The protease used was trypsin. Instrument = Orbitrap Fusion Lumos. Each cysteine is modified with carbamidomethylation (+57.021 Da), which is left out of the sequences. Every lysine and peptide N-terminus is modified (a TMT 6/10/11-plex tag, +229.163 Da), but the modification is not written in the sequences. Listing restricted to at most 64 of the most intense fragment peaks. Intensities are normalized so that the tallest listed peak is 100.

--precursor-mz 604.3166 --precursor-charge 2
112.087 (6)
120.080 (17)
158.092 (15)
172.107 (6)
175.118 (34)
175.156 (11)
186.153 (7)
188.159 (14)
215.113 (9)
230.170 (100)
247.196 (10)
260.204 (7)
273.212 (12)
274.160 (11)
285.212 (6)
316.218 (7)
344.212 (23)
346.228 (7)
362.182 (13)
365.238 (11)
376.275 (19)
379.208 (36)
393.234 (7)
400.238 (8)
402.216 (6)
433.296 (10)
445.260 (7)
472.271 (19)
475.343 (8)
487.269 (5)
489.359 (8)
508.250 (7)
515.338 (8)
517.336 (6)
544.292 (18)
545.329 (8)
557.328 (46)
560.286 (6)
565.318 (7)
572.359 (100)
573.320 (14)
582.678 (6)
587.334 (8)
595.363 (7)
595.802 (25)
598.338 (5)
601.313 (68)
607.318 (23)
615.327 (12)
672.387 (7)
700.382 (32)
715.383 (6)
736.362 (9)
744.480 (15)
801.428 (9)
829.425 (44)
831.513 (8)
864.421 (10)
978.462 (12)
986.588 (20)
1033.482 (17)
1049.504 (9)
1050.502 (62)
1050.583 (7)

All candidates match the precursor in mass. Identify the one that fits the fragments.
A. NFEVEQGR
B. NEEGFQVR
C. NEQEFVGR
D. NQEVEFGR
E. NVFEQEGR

D

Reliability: near certain
Annotation:
mz,ion
112.087,imm. R-NH3
120.080,imm. F
158.092,y1-NH3+
175.118,y1+
215.113,y2-NH3+
230.170,whole tag
316.218,a1+
344.212,b1+
362.182,y3-NH3+
379.208,y3+
472.271,b2+
508.250,y4+
573.320,a3+
595.802,precursor-NH3++
601.313,b3+
607.318,y5+
672.387,a4+
700.382,b4+
736.362,y6+
801.428,a5+
829.425,b5+
864.421,y7+